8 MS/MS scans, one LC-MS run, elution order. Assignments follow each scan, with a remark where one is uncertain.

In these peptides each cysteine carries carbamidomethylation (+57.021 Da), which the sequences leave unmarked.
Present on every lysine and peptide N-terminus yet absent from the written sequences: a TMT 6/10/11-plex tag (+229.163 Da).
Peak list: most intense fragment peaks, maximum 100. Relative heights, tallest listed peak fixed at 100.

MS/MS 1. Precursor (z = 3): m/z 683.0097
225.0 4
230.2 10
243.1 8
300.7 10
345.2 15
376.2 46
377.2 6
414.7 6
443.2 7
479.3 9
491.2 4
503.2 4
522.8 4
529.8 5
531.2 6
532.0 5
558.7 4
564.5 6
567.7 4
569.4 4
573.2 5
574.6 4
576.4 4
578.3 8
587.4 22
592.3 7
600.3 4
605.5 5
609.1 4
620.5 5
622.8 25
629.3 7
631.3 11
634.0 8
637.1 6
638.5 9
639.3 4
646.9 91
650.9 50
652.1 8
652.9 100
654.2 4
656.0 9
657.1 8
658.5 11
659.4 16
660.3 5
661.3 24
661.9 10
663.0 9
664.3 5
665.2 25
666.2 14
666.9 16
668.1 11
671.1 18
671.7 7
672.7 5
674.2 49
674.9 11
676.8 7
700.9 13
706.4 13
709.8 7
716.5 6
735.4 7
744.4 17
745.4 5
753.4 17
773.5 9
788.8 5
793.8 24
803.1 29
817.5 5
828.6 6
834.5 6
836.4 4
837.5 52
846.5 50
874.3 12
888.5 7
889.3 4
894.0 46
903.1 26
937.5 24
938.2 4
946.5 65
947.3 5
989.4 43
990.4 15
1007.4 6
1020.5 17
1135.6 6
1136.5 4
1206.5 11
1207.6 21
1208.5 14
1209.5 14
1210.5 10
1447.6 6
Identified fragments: y2 = 243.1, y4 = 443.2, y6 = 629.3, y7 = 716.5, y9 = 874.3, y13++ = 674.9, y14 = 1447.6, b3 = 600.3, b3++ = 300.7, b5 = 828.6, b6++ = 479.3, b7++ = 522.8, b8++ = 587.4, b9++ = 622.8, b12++ = 753.4, b13++ = 803.1, b14++ = 846.5, b15++ = 903.1, b16++ = 946.5, y2-H2O = 225.0, b8-H2O++ = 578.3, b11-H2O++ = 700.9, b12-H2O++ = 744.4, b14-H2O++ = 837.5, b15-H2O++ = 894.0, b16-H2O++ = 937.5
Assignment: RVDVEESEASSSVSISH, 0.99
Modified residues: only the fixed ones
Precursor mass error: +0.2 ppm
Matched intensity: 34%
Protein match: Lamin-B1 (LMNB1, P20700)

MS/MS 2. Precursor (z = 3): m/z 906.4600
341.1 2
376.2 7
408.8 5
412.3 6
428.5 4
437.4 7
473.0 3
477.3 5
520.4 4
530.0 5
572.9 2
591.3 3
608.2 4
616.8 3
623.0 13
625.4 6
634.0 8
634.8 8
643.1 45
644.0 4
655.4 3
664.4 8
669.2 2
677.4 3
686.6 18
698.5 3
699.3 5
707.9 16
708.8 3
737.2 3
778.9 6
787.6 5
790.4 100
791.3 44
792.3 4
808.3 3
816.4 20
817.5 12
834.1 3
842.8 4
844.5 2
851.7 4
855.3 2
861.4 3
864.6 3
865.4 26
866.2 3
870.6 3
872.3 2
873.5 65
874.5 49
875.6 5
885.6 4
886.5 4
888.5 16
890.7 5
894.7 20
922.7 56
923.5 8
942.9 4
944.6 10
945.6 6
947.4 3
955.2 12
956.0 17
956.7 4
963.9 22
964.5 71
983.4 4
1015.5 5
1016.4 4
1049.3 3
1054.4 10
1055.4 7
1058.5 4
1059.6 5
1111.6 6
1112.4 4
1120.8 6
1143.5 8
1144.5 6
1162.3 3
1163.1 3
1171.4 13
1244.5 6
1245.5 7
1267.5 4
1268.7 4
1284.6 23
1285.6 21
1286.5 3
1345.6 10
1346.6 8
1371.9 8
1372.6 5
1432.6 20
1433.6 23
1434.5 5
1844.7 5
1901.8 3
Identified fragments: y1 = 376.2, y2 = 477.3, y3 = 591.3, y5 = 816.4, y5++ = 408.8, y6 = 873.5, y7 = 944.6, y8 = 1058.5, y10 = 1284.6, y10++ = 643.1, y11++ = 686.6, y16++ = 963.9, b5 = 790.4, b7 = 1015.5, b8 = 1143.5, b9 = 1244.5, b9++ = 623.0, b10 = 1345.6, b11 = 1432.6, b15++ = 922.7, b20++ = 1171.4, y10-H2O++ = 634.0, y16-H2O++ = 955.2, b11-H2O++ = 707.9, b18-H2O++ = 1054.4, b5 M+1 = 791.3, y5 M+1 = 817.5, y7 M+1 = 945.6, b7 M+1 = 1016.4, b8 M+1 = 1144.5, y10 M+1 = 1285.6, b10 M+1 = 1346.6
Assignment: NEM(ox)GIPQQTTSPENAGPQNTK isolated at M+1, 0.85; or NEM(ox)GIPQQTTSPEN(deam)AGPQNTK, 0.05
The extra dalton could be deamidation or an isotope peak.
Modified residues: oxidation on M3
Matched intensity: 56%
Protein match: Disks large-associated protein 5 (DLGAP5, Q15398)

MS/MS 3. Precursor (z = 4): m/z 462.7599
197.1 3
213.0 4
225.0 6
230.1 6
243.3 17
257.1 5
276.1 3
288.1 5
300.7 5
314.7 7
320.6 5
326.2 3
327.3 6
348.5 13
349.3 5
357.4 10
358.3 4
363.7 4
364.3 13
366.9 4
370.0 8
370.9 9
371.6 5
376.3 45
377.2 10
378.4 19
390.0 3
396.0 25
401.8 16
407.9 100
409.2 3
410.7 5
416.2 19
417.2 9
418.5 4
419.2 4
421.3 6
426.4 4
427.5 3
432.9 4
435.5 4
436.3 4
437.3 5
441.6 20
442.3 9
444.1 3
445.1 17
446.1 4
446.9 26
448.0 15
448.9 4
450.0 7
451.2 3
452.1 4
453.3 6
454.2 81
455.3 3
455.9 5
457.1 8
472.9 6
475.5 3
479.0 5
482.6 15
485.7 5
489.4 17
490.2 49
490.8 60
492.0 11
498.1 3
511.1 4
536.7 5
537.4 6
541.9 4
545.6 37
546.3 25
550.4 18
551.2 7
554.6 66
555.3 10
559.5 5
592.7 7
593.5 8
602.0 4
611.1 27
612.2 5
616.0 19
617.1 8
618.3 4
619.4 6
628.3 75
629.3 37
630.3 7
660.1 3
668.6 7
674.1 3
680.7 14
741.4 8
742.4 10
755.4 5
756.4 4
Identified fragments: y1 = 376.3, y2 = 489.4, y4 = 755.4, y4++ = 378.4, y5++ = 446.9, y6++ = 490.2, y7++ = 554.6, y8++ = 611.1, y8+++ = 407.9, b1 = 416.2, b3 = 628.3, b4 = 741.4, b8++ = 616.0, b9++ = 680.7, b9+++ = 454.2, y1 M+1 = 377.2, b3 M+1 = 629.3
Assignment: WPDLQSHHELK, 0.99
Modified residues: only the fixed ones
Precursor mass error: +0.5 ppm
Matched intensity: 48%

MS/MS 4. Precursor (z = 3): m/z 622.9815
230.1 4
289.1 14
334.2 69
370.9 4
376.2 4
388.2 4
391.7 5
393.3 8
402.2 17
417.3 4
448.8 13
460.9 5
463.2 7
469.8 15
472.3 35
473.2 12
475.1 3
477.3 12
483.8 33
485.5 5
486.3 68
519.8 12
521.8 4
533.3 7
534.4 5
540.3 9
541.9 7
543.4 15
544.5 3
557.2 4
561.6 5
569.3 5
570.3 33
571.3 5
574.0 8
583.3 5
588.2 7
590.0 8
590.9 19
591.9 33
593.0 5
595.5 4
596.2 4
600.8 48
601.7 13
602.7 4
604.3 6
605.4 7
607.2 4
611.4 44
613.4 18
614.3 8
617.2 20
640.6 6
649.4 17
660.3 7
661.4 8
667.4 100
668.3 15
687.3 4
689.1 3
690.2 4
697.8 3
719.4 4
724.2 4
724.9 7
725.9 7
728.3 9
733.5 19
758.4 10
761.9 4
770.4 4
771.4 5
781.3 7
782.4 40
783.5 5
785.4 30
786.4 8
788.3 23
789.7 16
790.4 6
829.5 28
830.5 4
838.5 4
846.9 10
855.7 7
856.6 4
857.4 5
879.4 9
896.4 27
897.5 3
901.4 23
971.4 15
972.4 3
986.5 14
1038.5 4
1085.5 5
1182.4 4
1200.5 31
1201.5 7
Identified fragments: y2 = 289.1, y3 = 402.2, y4 = 473.2, y5 = 570.3, y6 = 667.4, y6++ = 334.2, y7 = 782.4, y7++ = 391.7, y8 = 896.4, y8++ = 448.8, y9++ = 541.9, b2 = 388.2, b4 = 613.4, b5 = 728.3, b6 = 785.4, b7 = 971.4, b7++ = 486.3, b8 = 1085.5, b8++ = 543.4, b9 = 1200.5, b9++ = 600.8, b11++ = 697.8, b12++ = 733.5, b13++ = 789.7, b14++ = 846.9, y8-NH3 = 879.4, b7-H2O++ = 477.3, b9-H2O++ = 591.9, y6-H2O or b10++ = 649.4, precursor-H2O+++ = 617.2, y5 M+1 = 571.3, b4 M+1 = 614.3, y6 M+1 = 668.3, y7 M+1 = 783.5, b6 M+1 = 786.4, y8 M+1 = 897.5, b7 M+1 = 972.4, b9 M+1 = 1201.5
Assignment: TGPQN(deam)GWNDPPALNR, 0.95
Modified residues: deamidation on N5
Precursor mass error: +0.2 ppm
Matched intensity: 60%
Protein match: Protein transport protein Sec31A (SEC31A, O94979)

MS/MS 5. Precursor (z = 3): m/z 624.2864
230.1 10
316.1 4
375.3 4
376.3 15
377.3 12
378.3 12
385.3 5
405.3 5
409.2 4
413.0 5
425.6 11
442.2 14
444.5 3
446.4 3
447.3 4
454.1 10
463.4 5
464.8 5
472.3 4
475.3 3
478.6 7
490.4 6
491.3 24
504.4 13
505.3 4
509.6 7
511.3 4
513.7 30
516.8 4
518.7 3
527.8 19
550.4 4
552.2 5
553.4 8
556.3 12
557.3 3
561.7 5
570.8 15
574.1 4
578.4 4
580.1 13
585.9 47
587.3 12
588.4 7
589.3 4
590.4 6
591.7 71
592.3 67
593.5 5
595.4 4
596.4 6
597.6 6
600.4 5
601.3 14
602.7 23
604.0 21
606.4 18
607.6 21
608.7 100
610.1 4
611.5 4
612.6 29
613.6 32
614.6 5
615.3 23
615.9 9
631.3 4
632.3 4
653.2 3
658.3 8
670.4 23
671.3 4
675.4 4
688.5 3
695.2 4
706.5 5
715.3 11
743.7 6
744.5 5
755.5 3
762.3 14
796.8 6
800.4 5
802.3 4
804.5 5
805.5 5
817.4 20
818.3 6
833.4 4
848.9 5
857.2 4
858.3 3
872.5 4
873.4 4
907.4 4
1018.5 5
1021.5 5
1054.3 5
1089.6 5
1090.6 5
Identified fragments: -
Assignment: unknown

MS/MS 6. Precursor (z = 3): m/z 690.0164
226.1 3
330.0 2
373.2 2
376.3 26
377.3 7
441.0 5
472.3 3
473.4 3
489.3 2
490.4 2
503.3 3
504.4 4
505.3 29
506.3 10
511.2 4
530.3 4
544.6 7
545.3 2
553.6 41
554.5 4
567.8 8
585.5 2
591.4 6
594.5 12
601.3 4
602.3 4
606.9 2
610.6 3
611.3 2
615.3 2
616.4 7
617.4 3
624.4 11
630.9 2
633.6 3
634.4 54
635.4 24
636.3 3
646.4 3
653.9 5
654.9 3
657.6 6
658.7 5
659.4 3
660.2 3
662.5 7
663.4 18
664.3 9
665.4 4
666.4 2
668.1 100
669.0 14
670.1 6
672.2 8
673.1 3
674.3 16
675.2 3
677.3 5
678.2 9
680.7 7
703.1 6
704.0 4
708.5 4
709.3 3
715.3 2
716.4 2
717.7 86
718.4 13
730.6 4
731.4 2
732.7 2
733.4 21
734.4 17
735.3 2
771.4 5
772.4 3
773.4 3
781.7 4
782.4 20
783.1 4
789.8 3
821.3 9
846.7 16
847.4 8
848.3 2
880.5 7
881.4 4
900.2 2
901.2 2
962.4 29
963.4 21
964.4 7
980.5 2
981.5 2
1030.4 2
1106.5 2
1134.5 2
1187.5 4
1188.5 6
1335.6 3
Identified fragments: y1 = 376.3, y2 = 505.3, y3 = 634.4, y4 = 733.4, y5 = 880.5, y7++ = 553.6, b2 = 503.3, b3 = 663.4, b5 = 847.4, b6 = 962.4, b7++ = 530.3, b8 = 1187.5, b8++ = 594.5, b9++ = 668.1, b10++ = 717.7, b12++ = 846.7, y1 M+1 = 377.3, y2 M+1 = 506.3, b3 M+1 = 664.3, b5 M+1 = 848.3, y5 M+1 = 881.4, b6 M+1 = 963.4
Assignment: CICPSDPQFVEEK isolated at M+1, 0.90; or CICPSDPQ(deam)FVEEK, 0.10
The extra dalton could be deamidation or an isotope peak.
Modified residues: only the fixed ones
Matched intensity: 57%
Protein match: Protein phosphatase 1M (PPM1M, Q96MI6)

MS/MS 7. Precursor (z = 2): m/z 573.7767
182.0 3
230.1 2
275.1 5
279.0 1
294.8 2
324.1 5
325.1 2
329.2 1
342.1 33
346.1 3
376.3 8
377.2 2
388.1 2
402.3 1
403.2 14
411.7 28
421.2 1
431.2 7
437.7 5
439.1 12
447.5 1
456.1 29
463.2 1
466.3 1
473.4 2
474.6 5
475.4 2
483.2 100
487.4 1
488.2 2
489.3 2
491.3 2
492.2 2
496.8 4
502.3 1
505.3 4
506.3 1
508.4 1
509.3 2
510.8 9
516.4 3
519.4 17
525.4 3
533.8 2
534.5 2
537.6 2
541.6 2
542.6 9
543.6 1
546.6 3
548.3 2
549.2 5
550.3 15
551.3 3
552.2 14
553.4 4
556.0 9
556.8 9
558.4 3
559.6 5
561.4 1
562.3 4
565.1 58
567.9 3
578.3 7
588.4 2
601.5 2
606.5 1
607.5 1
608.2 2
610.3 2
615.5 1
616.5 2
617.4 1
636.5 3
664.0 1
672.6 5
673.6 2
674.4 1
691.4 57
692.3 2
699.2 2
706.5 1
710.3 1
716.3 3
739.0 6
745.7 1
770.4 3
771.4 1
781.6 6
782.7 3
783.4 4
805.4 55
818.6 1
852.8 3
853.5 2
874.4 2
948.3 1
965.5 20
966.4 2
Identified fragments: y1 = 182.0, y2 = 342.1, y3 = 456.1, y5 = 716.3, b2 = 431.2, b3 = 578.3, b4 = 691.4, b5 = 805.4, b6 = 965.5, y2-H2O = 324.1, y3-NH3 = 439.1, y4-NH3 = 552.2, y5-NH3 = 699.2, a2 = 403.2, a3 = 550.3, precursor-H2O++ = 565.1, y4-NH3 M+1 = 553.4, b4 M+1 = 692.3, b6 M+1 = 966.4
Assignment: SNFLNCY, 0.95
Modified residues: only the fixed ones
Precursor mass error: +0.9 ppm
Matched intensity: 49%
Protein match: Beta-2-microglobulin (B2M, P61769)

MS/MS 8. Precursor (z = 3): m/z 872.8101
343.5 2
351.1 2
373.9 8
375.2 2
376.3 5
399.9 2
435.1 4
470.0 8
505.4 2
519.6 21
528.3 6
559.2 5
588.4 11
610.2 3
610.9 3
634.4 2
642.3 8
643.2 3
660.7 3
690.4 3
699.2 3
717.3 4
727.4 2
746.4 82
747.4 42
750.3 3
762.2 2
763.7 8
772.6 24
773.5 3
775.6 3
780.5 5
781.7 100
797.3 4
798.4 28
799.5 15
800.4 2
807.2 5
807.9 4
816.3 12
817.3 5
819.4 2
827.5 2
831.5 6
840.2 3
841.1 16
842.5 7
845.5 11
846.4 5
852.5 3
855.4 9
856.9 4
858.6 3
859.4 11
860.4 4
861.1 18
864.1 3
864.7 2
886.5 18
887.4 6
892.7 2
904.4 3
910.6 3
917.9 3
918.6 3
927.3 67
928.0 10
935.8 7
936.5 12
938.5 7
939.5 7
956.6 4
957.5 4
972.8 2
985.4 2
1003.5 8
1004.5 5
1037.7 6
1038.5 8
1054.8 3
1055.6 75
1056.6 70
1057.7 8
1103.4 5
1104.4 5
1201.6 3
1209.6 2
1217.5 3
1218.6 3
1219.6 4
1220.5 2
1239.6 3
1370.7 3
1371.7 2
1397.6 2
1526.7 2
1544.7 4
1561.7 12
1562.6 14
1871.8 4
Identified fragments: y1 = 376.3, y2 = 505.4, y5 = 746.4, y5++ = 373.9, y6 = 845.5, y8 = 1003.5, y10 = 1219.6, y14 = 1561.7, y14++ = 781.7, b4 = 588.4, b8 = 956.6, b9 = 1055.6, b11 = 1209.6, b17++ = 886.5, y10-H2O = 1201.6, y14-NH3 = 1544.7, y14-H2O++ = 772.6, b6-H2O = 780.5, b9-H2O = 1037.7, b13-H2O++ = 690.4, b18-H2O++ = 927.3, b15-H2O++ or b6 = 798.4, y5 M+1 = 747.4, y6 M+1 = 846.4, y8 M+1 = 1004.5, y10 M+1 = 1220.5
Assignment: TVGTPIASVPGSTN(deam)TGTVPGSEK, 0.98
Modified residues: deamidation on N14
Precursor mass error: +1.0 ppm
Matched intensity: 54%
Protein match: 26S proteasome non-ATPase regulatory subunit 1 (PSMD1, Q99460)

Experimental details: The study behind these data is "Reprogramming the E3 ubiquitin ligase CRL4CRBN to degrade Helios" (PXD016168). Organism: Homo sapiens. Sample conditions: run type: fraction series; strain: Jurkat; material: cells; health: T-cell acute lymphoblastic leukemia cell line; time: 4 hours; tmt channels: vehicle (DMSO) x3, ALV1 1 µM, ALV2 1 µM; fraction: 5. Cleaved with trypsin. Peptides were fragmented with CID and the spectra were recorded on Orbitrap Fusion Lumos. Low-resolution MS/MS; allow 0.5 m/z on fragment masses.